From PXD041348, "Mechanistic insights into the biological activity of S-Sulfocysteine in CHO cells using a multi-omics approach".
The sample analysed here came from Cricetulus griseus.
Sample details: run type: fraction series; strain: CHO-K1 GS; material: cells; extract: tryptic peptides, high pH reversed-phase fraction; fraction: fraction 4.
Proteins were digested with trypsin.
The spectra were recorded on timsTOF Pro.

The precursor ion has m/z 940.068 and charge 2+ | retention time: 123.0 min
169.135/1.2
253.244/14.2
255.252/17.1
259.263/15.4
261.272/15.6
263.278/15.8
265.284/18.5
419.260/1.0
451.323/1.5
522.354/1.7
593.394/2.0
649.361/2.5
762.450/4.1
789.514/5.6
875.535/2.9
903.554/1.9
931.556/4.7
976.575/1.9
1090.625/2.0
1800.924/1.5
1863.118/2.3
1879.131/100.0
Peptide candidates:
* [+304.2071]-NVMILTNPVAAK[+304.2071] (strong)
Mods: a TMTpro tag on the N-terminus and a TMTpro tag on K12; Calculated monoisotopic mass: 1878.1258 Da; Intensity explained: 56%; Bonds covered: 9 of 11; Protein match: Testin (Tes, A0A9J7KEE1); Protein positions: 124-135; Observed mass: 1878.121 Da; Residues whose order the peaks leave open: V2-M3, P8-V9
Labelled peaks: b1 (419.260), y1 (451.323), y2 (522.354), y3 (593.394), b3 (649.361), b4 (762.450), y5 (789.514), b5 (875.535), y6 (903.554), p-NH3++ (931.556), b6 (976.575), b7 (1090.625), p (1879.131)